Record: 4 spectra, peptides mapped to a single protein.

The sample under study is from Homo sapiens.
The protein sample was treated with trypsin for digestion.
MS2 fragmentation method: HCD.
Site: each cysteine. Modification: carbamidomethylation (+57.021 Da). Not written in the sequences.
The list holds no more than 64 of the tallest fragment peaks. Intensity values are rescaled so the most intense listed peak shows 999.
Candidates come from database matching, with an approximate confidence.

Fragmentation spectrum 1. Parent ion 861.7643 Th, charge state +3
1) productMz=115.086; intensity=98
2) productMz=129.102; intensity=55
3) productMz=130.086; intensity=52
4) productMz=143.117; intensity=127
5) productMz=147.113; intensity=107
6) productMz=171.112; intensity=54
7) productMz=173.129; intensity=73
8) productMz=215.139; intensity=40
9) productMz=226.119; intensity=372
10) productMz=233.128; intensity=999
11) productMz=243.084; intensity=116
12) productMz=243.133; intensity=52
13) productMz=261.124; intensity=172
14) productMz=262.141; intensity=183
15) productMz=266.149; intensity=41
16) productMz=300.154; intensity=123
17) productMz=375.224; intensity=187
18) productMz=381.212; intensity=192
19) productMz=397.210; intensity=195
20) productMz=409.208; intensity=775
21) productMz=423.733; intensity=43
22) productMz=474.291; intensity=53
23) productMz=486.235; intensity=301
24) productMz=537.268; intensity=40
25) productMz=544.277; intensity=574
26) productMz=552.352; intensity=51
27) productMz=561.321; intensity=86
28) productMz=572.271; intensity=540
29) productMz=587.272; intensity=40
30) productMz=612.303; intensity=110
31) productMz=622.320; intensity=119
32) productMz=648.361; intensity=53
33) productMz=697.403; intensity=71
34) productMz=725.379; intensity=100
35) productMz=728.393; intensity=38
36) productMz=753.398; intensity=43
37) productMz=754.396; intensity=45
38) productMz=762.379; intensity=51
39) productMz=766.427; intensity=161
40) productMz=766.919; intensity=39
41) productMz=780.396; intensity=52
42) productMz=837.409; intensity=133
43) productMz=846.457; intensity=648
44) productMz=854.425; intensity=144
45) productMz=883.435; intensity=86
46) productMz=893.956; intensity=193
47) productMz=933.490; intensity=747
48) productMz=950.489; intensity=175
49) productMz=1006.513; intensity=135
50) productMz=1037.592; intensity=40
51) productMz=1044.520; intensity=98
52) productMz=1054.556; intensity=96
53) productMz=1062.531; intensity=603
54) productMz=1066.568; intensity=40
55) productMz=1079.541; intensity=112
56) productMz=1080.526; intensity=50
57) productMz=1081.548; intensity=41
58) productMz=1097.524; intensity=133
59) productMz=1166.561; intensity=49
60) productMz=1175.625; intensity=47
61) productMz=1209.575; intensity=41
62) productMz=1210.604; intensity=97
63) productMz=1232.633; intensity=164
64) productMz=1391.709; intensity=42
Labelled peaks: y_1+ 147.113; y_2+ 262.141; y_3+ 375.224; y_4+ 474.291; y_5+ 561.321; y_6+ 648.361; y_8+ 846.457; y_8++ 423.733; y_9+ 933.490; y_10+ 1062.531; y_11+ 1175.625; y_12+ 1232.633; y_18++ 893.956; y_20++ 1006.513; b_4+ 409.208; b_5+ 572.271; y_1-H2O+ 129.102; y_1-NH3+ 130.086; y_10-H2O+ 1044.520; y_21-NH3++ 1079.541; a_4+ 381.212; a_5+ 544.277; int GL-CO 143.117; int GL 171.112; int LE-CO 215.139; int PQ 226.119; int PY-CO 233.128; int LE 243.133; int PY 261.124; int GLE 300.154; int PGLE 397.210; int PYPQ 486.235; int PQPGLE 622.320
Rank 1: (pyro)-QSLPYPQPGLESAGIESPTSSVLDK, high, 99%

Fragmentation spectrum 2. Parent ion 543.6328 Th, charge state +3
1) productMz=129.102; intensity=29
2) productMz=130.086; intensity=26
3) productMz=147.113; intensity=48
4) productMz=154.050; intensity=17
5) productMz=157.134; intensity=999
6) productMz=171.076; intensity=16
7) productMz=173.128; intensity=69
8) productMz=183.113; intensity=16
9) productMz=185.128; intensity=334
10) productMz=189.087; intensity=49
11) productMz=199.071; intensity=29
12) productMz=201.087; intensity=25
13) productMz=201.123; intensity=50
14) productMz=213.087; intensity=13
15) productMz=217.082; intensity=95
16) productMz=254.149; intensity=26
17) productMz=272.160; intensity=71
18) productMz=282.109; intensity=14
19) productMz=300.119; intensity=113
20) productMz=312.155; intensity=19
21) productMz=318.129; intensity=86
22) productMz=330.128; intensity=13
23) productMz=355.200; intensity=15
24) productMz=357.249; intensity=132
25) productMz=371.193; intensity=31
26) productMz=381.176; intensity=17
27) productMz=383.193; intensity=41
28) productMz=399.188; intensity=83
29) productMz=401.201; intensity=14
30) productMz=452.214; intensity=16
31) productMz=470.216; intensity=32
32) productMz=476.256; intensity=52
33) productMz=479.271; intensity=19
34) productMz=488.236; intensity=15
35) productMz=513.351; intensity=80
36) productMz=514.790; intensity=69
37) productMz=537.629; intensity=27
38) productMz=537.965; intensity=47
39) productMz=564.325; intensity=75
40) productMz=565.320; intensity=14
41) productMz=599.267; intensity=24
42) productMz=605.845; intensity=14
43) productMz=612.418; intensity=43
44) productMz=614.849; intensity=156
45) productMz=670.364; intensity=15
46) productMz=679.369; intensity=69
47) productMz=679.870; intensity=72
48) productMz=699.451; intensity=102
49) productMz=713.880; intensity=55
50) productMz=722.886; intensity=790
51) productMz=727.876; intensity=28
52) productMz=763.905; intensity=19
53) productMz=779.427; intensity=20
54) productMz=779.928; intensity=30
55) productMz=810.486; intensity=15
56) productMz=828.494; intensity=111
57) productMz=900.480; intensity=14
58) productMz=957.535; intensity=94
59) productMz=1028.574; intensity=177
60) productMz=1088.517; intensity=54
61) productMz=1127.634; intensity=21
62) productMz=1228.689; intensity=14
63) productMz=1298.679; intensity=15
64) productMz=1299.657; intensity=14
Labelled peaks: y_1+ 147.113; y_3+ 357.249; y_4+ 513.351; y_5+ 612.418; y_6+ 699.451; y_7+ 828.494; y_8+ 957.535; y_8++ 479.271; y_9+ 1028.574; y_9++ 514.790; y_10+ 1127.634; y_10++ 564.325; y_11+ 1228.689; y_11++ 614.849; y_12++ 679.369; y_13++ 722.886; y_14++ 779.427; b_2+ 185.128; b_3+ 272.160; b_4+ 401.201; y_1-H2O+ 129.102; y_1-NH3+ 130.086; y_7-H2O+ 810.486; y_11-H2O++ 605.845; y_12-H2O++ 670.364; y_13-H2O++ 713.880; b_3-H2O+ 254.149; b_4-H2O+ 383.193; a_2+ 157.134; precursor-H2O+++ 537.629; int LS-CO 173.128; int LS-H2O 183.113; int SE-CO 189.087; int SE-H2O 199.071; int AE 201.087; int LS 201.123; int SE 217.082; int SET-H2O 300.119; int SET 318.129; int AEQ(deam) 330.128; precursor-H2O+++ 13C 537.965; y_12++ 13C 679.870; y_14++ 13C 779.928
Rank 1: ALSETVAEQ(deam)SVRPLK, high, 99%

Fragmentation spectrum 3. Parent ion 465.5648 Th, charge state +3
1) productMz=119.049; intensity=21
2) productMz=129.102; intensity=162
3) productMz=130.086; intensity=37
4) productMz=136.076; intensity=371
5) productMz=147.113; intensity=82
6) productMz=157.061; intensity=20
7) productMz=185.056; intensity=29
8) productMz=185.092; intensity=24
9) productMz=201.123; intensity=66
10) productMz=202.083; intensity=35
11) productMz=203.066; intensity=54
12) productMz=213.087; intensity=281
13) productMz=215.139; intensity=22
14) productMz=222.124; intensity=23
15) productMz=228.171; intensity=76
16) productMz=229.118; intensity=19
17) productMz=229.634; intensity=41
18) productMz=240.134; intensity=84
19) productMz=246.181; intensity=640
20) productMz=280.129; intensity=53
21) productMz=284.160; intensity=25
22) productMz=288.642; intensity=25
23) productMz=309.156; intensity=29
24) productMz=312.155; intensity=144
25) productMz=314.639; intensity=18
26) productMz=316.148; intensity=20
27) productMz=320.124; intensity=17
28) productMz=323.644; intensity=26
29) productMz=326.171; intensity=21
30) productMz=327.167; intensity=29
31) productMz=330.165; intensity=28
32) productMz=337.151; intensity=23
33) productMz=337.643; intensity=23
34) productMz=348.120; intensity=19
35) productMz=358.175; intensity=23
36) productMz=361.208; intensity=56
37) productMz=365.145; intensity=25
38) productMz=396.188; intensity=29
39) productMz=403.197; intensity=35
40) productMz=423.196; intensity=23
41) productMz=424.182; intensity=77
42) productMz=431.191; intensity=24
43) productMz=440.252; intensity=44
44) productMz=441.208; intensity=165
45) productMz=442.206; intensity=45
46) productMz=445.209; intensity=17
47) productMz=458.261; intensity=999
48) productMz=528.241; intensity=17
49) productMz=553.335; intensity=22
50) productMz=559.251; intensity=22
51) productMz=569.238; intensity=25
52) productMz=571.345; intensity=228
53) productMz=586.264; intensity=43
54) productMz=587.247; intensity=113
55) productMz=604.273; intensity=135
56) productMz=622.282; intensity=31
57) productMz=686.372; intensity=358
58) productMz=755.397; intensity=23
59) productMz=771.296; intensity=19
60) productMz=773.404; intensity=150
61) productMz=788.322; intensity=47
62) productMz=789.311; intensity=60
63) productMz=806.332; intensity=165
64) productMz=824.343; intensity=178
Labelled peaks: y_1+ 147.113; y_2+ 246.181; y_3+ 361.208; y_4+ 458.261; y_4++ 229.634; y_5+ 571.345; y_6+ 686.372; y_7+ 773.404; b_5+ 622.282; b_7+ 824.343; y_1-H2O+ 129.102; y_1-NH3+ 130.086; y_2-H2O+ 228.171; y_4-H2O+ 440.252; y_5-H2O+ 553.335; y_7-H2O+ 755.397; b_2-H2O+ 240.134; b_3-H2O+ 327.167; b_4-H2O+ 441.208; b_5-H2O+ 604.273; b_7-H2O+ 806.332; int SD-H2O 185.056; int PD-CO 185.092; int DI-CO 201.123; int SN 202.083; int SD 203.066; int PD 213.087; int DI 229.118; int PDV 312.155; int SDI 316.148; int DIP 326.171; int SNY 365.145; imm. Y 136.076
Rank 1: EKSNYSDIPDVK, high, 99%

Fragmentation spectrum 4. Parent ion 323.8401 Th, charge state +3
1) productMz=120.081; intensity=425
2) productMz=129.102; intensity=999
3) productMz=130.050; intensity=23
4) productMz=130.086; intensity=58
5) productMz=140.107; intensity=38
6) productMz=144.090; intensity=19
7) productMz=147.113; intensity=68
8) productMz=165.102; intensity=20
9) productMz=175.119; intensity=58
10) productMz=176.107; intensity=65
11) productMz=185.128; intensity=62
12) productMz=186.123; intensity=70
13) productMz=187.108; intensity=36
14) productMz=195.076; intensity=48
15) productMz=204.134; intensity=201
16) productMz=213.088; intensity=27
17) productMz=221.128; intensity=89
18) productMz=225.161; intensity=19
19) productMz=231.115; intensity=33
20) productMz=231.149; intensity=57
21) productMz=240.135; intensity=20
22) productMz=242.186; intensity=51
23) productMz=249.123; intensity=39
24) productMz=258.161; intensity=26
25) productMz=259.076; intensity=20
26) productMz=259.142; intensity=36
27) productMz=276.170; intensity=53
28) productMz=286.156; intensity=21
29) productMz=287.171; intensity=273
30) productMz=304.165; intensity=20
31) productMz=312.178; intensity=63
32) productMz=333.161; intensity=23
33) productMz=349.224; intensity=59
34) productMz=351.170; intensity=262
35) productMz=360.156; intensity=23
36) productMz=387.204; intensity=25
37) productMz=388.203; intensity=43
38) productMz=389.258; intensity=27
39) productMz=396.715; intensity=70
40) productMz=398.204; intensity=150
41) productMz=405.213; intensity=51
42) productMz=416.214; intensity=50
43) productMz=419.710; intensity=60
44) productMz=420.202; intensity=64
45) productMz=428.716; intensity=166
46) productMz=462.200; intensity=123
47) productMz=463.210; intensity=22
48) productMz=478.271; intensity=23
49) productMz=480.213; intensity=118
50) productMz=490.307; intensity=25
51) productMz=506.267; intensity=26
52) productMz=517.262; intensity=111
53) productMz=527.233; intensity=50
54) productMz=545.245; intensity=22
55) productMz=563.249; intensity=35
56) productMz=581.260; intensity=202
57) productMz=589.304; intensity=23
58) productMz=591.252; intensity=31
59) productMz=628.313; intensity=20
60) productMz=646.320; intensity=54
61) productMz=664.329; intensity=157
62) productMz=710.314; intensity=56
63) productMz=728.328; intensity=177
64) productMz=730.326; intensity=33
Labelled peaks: y_1+ 147.113; y_2+ 204.134; y_3+ 351.170; y_4+ 480.213; y_5+ 581.260; y_6+ 728.328; y_7++ 428.716; b_2+ 242.186; b_3+ 389.258; b_4+ 490.307; y_1-H2O+ 129.102; y_1-NH3+ 130.086; y_2-NH3+ 187.108; y_3-CH4SO+ 287.171; y_3-H2O+ 333.161; y_4-CH4SO+ 416.214; y_4-H2O+ 462.200; y_5-CH4SO+ 517.262; y_5-H2O+ 563.249; y_6-CH4SO+ 664.329; y_6-H2O+ 710.314; y_7-CH4SO++ 396.715; y_7-H2O++ 419.710; y_7-NH3++ 420.202; b_2-NH3+ 225.161; b_3-H2O++ 186.123; int FT-CO 221.128; int FT-H2O 231.115; int FT 249.123; int KF 276.170; imm. F 120.081
Rank 1: LKFTEM(ox)GK, high, 99%

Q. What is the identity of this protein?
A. Volume-regulated anion channel subunit LRRC8B (LRRC8B, Q6P9F7).

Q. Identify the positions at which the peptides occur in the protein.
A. ALSETVAEQSVRPLK (168-182), QSLPYPQPGLESAGIESPTSSVLDK (204-228), EKSNYSDIPDVK (352-363), LKFTEMGK (494-501).

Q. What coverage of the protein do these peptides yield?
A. Out of 803 residues, 60; that is 7%.